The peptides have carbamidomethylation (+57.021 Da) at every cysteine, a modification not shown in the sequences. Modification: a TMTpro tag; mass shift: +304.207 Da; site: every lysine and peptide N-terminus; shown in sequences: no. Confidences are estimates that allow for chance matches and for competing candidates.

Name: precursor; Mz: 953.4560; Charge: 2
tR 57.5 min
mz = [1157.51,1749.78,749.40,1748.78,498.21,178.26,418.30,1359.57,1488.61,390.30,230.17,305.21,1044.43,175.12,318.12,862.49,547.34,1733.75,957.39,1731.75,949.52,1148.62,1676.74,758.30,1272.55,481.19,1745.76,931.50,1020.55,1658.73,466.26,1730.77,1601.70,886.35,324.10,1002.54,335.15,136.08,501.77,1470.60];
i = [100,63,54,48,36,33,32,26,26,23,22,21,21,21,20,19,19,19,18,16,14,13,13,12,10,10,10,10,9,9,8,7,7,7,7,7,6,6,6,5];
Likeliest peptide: LESDISAQMEYCR, probability 99%
Modifications: only the fixed ones
Precursor error: +2.2 ppm
Backbone bonds with an ion: 11 of 12
Protein's organism: Mus musculus
Measured neutral mass: 1904.897 Da
Order taken from the database: M9-E10
Labelled peaks: 1157.51 = y_9, 749.40 = b_4, 498.21 = y_3, 418.30 = b_1, 1359.57 = y_11, 1488.61 = y_12, 390.30 = a_1, 305.21 = whole tag, 1044.43 = y_8, 175.12 = y_1, 318.12 = y_2-NH3, 862.49 = b_5, 547.34 = b_2, 957.39 = y_7, 949.52 = b_6, 1148.62 = b_8, 758.30 = y_5, 1272.55 = y_10, 481.19 = y_3-NH3, 931.50 = b_6-H2O, 1020.55 = b_7, 886.35 = y_6, 324.10 = int YC, 1002.54 = b_7-H2O, 335.15 = y_2, 136.08 = immonium Y, 1470.60 = y_12-H2O

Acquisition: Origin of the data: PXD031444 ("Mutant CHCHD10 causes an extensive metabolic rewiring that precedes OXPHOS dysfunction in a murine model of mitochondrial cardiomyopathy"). Material from Mus musculus was analysed. Sample conditions: material: heart. The peptides result from digestion with trypsin. MS2 spectra: HCD, acquired on Orbitrap Fusion Lumos.